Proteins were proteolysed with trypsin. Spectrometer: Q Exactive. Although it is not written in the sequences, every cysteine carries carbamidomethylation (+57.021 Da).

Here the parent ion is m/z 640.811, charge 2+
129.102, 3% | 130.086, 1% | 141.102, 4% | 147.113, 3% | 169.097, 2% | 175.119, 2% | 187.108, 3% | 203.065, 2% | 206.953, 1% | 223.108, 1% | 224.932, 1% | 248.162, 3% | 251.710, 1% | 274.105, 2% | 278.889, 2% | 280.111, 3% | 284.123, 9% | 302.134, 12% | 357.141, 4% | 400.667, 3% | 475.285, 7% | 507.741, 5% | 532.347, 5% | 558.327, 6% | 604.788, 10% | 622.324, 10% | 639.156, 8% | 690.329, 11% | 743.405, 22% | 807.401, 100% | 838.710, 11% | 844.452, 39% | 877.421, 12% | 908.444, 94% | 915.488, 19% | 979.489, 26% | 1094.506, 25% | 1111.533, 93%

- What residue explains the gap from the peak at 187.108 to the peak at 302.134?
  Taking the difference yields 115.026, in agreement with aspartate (D), residue mass 115.027.

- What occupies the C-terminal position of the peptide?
  K, that is, lysine.

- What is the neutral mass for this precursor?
  Computed: 1279.607 Da. Method: (m/z − 1.00728) × 2.

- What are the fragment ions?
  129.102,y1-H2O
130.086,y1-NH3
147.113,y1
169.097,b2-H2O
187.108,b2
203.065,internal-SD
248.162,y2
274.105,internal-SDA
284.123,b3-H2O
302.134,b3
475.285,y4
558.327,y5-CH4SO
622.324,y5
743.405,y7-CH4SO
807.401,y7
844.452,y8-CH4SO
908.444,y8
915.488,y9-CH4SO
979.489,y9
1094.506,y10

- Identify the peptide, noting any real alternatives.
  VSDATGQM(+15.99)NLTK
Estimated confidence: 99%
Competing matches: n/a

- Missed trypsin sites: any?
  Zero.

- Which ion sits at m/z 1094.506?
  For m/z 1094.506, the assignment is y10: the last 10 residues (DATGQMNLTK), charge 1+.

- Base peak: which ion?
  The ion y7 accounts for m/z 807.401: the last 7 residues (GQMNLTK), charge 1+.